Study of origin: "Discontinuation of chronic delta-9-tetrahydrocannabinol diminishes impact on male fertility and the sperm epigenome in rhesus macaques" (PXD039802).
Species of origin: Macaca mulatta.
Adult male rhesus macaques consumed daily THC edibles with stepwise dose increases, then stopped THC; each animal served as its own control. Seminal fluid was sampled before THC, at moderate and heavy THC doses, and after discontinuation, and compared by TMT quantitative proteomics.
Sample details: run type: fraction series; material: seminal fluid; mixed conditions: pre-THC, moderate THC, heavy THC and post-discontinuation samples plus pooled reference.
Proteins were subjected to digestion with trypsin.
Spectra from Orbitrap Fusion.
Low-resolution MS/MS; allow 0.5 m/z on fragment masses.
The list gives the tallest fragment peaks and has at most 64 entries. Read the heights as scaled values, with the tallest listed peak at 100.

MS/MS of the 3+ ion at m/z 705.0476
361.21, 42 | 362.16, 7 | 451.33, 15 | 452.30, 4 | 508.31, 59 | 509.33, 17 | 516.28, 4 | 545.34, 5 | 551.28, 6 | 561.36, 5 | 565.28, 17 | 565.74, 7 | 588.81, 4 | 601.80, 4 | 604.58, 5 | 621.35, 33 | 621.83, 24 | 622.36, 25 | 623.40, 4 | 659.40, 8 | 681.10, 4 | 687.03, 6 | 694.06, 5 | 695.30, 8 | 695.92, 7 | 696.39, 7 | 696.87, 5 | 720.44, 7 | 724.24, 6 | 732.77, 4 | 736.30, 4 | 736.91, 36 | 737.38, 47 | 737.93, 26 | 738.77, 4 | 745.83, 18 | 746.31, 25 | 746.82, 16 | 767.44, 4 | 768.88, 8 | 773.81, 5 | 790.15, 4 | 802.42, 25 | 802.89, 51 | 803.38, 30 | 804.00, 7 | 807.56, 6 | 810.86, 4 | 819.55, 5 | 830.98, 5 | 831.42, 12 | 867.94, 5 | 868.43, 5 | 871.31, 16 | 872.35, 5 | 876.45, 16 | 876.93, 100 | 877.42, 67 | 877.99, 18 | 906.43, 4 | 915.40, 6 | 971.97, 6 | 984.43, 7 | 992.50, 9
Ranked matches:
  (tmtpro)-GLAIFGEHLFFTDWR - 0.99
Calculated mass: 2112.1117 Da
Intensity explained: 25%
Cleavages seen: 8 of 14
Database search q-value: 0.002
Cleavage: one end was not made by the enzyme
Annotation:
y2+: 361.21
y8++: 561.36
b8++: 565.28
b9++: 621.83
b4+: 659.40
b10++: 695.30
y5+: 724.24
b11++: 768.88
y6+: 871.31
y6+ isotope: 872.35
y14++: 876.45
b13++: 877.42
y7+: 984.43
b7+: 992.50